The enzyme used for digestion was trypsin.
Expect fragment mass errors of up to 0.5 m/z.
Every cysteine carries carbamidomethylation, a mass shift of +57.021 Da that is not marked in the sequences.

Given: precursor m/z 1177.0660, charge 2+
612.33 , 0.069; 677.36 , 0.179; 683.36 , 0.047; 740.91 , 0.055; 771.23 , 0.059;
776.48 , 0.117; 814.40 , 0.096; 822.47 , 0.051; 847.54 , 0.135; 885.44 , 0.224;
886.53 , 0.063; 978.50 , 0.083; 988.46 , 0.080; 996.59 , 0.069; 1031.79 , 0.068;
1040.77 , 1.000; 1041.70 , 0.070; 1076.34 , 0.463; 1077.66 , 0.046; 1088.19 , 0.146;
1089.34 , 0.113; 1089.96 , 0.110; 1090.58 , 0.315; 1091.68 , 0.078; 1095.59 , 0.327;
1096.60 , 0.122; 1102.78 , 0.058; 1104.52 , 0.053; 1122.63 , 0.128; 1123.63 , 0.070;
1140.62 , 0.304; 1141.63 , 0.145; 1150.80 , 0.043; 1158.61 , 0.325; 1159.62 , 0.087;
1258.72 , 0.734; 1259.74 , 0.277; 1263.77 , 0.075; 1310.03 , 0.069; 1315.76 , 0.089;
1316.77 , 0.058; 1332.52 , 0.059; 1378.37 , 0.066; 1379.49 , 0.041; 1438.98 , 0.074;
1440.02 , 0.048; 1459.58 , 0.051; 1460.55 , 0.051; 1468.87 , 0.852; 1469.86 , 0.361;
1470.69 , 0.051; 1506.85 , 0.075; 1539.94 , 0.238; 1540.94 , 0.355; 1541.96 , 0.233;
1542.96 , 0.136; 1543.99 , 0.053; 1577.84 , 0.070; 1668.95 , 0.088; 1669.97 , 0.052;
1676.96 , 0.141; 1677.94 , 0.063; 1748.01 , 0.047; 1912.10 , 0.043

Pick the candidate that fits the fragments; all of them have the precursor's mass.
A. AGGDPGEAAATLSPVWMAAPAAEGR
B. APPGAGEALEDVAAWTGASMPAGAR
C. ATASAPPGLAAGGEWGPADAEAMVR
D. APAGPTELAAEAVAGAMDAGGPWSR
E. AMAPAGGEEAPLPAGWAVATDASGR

Candidate E, AMAPAGGEEAPLPAGWAVATDASGR.

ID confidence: secure, 99%
Peak identities:
677.36 → y7+
776.48 → y8+
847.54 → y9+
1090.58 → y11+
1258.72 → y13+
1468.87 → y15+
1539.94 → y16+
1668.95 → y17+
1912.10 → y20+
1040.77 → y22++
1076.34 → y23++
814.40 → b9+
885.44 → b10+
1095.59 → b12+
1263.77 → b14+
1506.85 → b16+
1577.84 → b17+
1676.96 → b18+
1748.01 → b19+
1077.66 → b12-H2O+
886.53 → b10+ iso1
1091.68 → y11+ iso1
1096.60 → b12+ iso1
1259.74 → y13+ iso1
1469.86 → y15+ iso1
1669.97 → y17+ iso1
1677.94 → b18+ iso1